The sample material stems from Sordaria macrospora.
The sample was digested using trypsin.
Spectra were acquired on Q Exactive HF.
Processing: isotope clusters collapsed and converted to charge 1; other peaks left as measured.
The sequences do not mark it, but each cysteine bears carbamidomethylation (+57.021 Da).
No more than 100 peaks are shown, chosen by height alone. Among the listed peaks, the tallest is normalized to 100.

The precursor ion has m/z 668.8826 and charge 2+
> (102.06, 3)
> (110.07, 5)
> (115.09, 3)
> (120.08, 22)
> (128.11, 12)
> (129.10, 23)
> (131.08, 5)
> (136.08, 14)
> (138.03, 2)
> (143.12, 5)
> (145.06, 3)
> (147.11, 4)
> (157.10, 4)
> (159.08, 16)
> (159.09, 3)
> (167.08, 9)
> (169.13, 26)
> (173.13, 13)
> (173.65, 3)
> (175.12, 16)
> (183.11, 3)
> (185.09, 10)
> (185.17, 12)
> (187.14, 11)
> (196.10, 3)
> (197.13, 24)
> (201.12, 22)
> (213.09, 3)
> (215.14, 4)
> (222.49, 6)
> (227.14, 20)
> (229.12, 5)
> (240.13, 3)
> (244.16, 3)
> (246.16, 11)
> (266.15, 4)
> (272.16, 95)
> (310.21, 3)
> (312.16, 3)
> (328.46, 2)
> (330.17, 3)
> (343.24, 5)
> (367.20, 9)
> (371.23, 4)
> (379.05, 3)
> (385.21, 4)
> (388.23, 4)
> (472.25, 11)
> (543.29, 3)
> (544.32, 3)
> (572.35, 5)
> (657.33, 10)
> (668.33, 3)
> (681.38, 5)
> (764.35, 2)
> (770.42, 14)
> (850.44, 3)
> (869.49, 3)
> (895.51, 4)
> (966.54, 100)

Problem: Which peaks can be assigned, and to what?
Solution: 102.06 -> imm(E), 131.08 -> a2, 159.08 -> b2, 169.13 -> internal VP-CO, 175.12 -> y1, 197.13 -> internal VP, 244.16 -> a3, 246.16 -> y2, 272.16 -> b3, 310.21 -> internal IVP, 343.24 -> a4, 371.23 -> b4, 472.25 -> y4, 543.29 -> y5, 657.33 -> y6, 770.42 -> y7, 869.49 -> y8, 966.54 -> y9

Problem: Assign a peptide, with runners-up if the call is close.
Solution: SAIVPVLNAPEAR
Posterior probability: 0.99

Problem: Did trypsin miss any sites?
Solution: None.

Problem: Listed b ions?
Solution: b2, b3 and b4.